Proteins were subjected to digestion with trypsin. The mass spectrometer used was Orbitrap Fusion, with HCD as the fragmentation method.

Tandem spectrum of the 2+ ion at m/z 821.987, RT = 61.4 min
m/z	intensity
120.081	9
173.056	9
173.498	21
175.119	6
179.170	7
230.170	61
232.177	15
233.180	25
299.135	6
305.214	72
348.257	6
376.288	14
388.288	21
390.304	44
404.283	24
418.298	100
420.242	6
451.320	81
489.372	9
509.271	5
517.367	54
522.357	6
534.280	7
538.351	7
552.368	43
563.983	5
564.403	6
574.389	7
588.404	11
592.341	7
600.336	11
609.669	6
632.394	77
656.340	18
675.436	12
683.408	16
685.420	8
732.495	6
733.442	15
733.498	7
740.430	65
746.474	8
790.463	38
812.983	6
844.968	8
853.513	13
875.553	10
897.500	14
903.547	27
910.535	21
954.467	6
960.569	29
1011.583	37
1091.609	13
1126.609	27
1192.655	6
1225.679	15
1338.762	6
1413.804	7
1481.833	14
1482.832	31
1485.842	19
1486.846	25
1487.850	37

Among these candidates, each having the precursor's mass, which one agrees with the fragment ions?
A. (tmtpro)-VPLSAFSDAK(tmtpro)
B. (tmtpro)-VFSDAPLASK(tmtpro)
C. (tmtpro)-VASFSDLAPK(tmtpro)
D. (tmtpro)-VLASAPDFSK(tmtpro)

D

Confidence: secure
Fragment annotation: {"120.081": "Imm-F", "305.214": "cleaved tag", "376.288": "a1", "404.283": "b1", "451.320": "y1", "489.372": "a2", "517.367": "b2", "538.351": "y2", "588.404": "b3", "675.436": "b4", "685.420": "y3", "746.474": "b5", "812.983": "precursor-18^2", "897.500": "y5", "1126.609": "y8", "1192.655": "b9"}